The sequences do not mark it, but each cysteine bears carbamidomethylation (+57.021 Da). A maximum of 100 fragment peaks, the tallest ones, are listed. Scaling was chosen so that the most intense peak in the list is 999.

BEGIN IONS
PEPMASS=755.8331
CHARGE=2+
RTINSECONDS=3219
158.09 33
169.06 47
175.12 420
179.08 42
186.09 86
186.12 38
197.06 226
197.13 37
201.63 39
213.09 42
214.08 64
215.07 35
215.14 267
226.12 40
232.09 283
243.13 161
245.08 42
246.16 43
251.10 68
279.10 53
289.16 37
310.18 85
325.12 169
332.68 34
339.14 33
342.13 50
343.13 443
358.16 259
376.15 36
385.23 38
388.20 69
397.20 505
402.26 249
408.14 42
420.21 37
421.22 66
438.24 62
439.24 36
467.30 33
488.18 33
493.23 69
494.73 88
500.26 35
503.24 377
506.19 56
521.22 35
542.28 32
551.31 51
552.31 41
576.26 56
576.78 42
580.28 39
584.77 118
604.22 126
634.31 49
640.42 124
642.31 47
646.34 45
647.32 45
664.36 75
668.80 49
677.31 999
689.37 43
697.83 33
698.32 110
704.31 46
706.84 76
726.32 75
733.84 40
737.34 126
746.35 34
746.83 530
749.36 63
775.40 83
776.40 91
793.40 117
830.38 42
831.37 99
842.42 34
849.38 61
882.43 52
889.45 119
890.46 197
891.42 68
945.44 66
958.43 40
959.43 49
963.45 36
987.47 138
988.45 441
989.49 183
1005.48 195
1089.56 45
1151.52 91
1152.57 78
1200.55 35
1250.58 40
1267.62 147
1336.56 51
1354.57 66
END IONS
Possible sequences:
1. (+42.01)-DGQYPDEFDARR, probability 75%
Precursor neutral mass: 1509.652 Da
Fragment annotation:
y11++	677.31
precursor-H2O++	746.83
y6++	397.20
b3+	343.13
y8-NH3+	988.45
y1+	175.12
y8++	503.24
y3+	402.26
b2-H2O+	197.06
y8+	1005.48
b3-H2O+	325.12
y8-H2O+	987.47
int(PDEFD)	604.22
y9++	584.77
y6+	793.40
y9-NH3+	1151.52
y8-NH3++	494.73
int(GQ)	186.09
y5+	664.36
y6-H2O++	388.20
y9-NH3++	576.26
b4+	506.19
b11+	1336.56
int(PDE)	342.13
y11-NH3++	668.80
y5-H2O+	646.34
y5-NH3+	647.32
int(DE)	245.08
int(PD)	213.09
y3-NH3+	385.23
int(YPD)	376.15
b2+	215.07
y4-NH3+	500.26
y1-NH3+	158.09
b4-H2O+	488.18

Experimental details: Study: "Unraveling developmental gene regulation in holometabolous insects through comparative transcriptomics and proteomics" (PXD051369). The biological source of the sample is Bombyx mori. Experimental condition: material: whole animal; time: pupa, day 3 post-pupation; stage: pupa. Digested with trypsin. Recorded with HCD fragmentation (instrument: Orbitrap Exploris 480).